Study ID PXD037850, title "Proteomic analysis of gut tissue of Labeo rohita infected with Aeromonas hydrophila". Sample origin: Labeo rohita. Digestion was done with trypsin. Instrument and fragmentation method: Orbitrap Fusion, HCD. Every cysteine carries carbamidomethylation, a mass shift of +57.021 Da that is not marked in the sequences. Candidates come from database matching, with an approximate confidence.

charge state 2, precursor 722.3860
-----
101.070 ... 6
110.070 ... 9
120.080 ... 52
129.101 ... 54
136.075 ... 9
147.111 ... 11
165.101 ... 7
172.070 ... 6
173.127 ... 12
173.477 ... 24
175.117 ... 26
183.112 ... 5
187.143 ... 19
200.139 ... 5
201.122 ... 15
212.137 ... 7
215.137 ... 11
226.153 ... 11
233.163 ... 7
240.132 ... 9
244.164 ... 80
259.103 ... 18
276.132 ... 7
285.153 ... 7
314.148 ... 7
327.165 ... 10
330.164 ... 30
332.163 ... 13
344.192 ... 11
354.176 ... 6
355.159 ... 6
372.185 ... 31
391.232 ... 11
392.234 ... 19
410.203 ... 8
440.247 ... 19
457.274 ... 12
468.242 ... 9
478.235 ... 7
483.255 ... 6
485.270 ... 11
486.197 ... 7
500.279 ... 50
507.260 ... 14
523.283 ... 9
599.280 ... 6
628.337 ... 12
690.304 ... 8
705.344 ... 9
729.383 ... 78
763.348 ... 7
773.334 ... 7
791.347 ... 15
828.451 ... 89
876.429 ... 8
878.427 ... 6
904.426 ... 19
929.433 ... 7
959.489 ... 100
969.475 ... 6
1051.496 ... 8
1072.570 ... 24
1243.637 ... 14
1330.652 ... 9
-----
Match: LSGNLMVTQPLDR
Match probability: 99%
Next best: none
Mods: none; Formula: C61H106N18O20S; Calculated monoisotopic mass: 1442.7551 Da; Error: +1.6 ppm; Backbone bonds with an ion: 8 of 12; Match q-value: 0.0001; Neutral mass: 1442.757 Da; Residues whose order the peaks leave open: L1-S2, G3-N4, P10-D12
Labelled peaks:
  101.07 immonium Q
  172.07 int(GN)
  173.13 a2
  175.12 y1
  183.11 b2-H2O
  201.12 b2
  240.13 b3-H2O
  259.10 int(SGN)
  285.15 int(GNL)
  327.17 int(TQP)
  332.16 int(MVT)
  344.19 a4
  354.18 b4-H2O
  355.16 b4-NH3
  372.19 b4
  440.25 int(TQPL)
  457.27 a5
  468.24 b5-NH3
  483.26 y4-NH3
  485.27 b5
  500.28 y4
  599.28 b6-NH3
  628.34 y5
  729.38 y6
  828.45 y7
  959.49 y8
  1072.57 y9
  1243.64 y11